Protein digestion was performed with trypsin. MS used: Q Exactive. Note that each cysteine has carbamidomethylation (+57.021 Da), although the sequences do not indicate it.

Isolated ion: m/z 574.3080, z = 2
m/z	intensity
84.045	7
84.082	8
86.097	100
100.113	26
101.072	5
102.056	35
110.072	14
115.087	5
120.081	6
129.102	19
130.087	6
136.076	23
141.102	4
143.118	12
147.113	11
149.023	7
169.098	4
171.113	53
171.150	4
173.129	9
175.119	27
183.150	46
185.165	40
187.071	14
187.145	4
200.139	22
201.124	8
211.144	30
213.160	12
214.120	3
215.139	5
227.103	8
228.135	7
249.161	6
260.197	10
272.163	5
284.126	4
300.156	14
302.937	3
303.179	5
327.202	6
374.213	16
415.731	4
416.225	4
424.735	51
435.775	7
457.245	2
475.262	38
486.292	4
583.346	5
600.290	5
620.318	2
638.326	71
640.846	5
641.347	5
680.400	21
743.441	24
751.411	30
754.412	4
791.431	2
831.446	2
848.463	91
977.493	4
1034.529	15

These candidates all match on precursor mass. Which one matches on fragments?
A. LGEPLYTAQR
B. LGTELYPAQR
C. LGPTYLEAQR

It is A, LGEPLYTAQR. Matched b and y fragment ions: 11 for A, 7 for B and 6 for C.

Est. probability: 99%
Identified fragments:
86.097  imm L/I
848.463  y7
638.326  y5
171.113  b2
424.735  y7^2+
183.150  int PL-CO
475.262  y4
102.056  imm E
211.144  int PL
751.411  y6
175.119  y1
136.076  imm Y
374.213  y3
1034.529  y9
300.156  b3
187.071  int GE
143.118  a2
227.103  int EP
84.045  imm E-H2O
272.163  a3
101.072  imm Q
303.179  y2
284.126  int GEP
416.225  y7-NH3^2+
415.731  y7-H2O^2+
620.318  y5-H2O